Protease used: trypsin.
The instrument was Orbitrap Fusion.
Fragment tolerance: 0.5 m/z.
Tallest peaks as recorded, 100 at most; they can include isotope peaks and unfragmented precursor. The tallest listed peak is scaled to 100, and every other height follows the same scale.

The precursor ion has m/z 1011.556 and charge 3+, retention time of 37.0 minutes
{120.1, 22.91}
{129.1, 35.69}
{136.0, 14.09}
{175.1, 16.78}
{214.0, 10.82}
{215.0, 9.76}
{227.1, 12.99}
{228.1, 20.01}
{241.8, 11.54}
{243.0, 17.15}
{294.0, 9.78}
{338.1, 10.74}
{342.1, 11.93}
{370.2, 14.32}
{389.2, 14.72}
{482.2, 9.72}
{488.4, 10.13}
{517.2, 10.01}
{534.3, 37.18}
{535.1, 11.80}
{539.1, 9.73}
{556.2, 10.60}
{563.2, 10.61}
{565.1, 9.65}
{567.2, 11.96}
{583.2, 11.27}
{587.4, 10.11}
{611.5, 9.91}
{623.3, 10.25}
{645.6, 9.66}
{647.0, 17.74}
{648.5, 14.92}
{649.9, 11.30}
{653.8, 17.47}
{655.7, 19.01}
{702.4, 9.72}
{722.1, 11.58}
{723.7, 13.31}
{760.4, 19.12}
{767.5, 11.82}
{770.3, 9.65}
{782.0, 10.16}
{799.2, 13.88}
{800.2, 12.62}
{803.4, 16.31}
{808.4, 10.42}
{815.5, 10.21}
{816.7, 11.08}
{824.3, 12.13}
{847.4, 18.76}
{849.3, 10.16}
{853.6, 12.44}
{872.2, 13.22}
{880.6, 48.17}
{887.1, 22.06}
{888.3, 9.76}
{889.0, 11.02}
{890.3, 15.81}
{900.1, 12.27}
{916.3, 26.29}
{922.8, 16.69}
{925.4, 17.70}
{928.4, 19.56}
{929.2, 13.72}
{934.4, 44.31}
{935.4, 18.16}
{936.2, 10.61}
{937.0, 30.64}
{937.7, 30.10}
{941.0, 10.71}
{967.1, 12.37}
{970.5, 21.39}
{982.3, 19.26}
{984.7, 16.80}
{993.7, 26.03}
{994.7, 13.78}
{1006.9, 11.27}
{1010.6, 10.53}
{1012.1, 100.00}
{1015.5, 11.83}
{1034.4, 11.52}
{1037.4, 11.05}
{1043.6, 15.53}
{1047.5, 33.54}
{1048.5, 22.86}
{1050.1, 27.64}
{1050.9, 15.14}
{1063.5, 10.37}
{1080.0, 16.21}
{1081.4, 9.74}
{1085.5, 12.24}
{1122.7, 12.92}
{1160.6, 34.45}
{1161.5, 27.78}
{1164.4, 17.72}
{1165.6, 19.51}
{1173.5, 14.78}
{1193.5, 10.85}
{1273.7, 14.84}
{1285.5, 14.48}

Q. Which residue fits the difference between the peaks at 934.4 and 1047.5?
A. Gap 113.1: leucine or isoleucine (L/I), residue mass 113.1.

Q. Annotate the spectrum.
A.
175.1,y1+
534.3,y4+
760.4,y6+
847.4,y7+
934.4,y8+
1047.5,y9+
1160.6,y10+
1273.7,y11+
872.2,y15++
228.1,b2+
1063.5,b9+
880.6,b15++
937.0,b16++
993.7,b17++
1050.1,b18++
1193.5,b21++
517.2,y4-NH3+
1173.5,b10-H2O+
120.1,F immonium
136.0,Y immonium
535.1,y4+ isotope
935.4,y8+ isotope
1048.5,y9+ isotope
1161.5,y10+ isotope

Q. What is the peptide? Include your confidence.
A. VKDFC[+57.0215]ANLDKVNQVQIILSSILPYVR - secure, 99%

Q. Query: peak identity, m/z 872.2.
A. m/z 872.2: y15++, the last 15 residues (NQVQIILSSILPYVR), charge 2+.

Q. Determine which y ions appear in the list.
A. y1, y4, y6, y7, y8, y9, y10, y11 and y15.

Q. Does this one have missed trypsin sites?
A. Yes, 2; the enzyme did not cut after K2 and K10.

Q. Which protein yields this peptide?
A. Serine/threonine-protein phosphatase PP2A 65 kDa regulatory subunit (Pp2A-29B, P36179, Drosophila melanogaster), residues 308 to 333.